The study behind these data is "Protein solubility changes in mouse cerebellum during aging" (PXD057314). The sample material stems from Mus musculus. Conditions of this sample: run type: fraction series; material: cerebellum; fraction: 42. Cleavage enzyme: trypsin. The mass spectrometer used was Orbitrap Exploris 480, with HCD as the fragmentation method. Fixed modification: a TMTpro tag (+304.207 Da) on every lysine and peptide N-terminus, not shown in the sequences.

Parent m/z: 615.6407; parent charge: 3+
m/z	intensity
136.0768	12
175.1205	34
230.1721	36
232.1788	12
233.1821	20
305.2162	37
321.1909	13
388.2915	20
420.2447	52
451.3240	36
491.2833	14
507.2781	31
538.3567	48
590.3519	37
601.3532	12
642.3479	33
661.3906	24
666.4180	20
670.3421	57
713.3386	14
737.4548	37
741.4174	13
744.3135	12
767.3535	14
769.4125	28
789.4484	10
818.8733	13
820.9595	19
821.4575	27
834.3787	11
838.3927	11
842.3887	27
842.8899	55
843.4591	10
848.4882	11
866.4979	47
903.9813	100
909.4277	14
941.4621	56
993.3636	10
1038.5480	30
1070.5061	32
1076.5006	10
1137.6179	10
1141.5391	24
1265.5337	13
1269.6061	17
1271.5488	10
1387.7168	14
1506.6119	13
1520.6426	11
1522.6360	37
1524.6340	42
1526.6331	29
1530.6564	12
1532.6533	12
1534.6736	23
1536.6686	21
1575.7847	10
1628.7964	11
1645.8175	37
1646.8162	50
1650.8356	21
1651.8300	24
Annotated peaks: y1 175.12 | y5 767.35 | y6 838.39 | y7 909.43 | b2 491.28 | b3 590.35 | b4 661.39 | b5 789.45 | immonium Y 136.08 | tag ion 305.22
Matches:
  GEVAQM[+15.9949]AAYYEHR: 0.90
Modifications: oxidation on M6
Calculated mass: 1843.8848 Da
Mass error: +8.4 ppm
Explained intensity: 13%
Backbone bonds with an ion: 8 of 12
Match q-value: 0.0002
Source protein: Replication factor C subunit 3 (Rfc3, Q8R323)
Position in protein: 309-321
Taxon: Mus musculus
Measured neutral mass: 1843.900 Da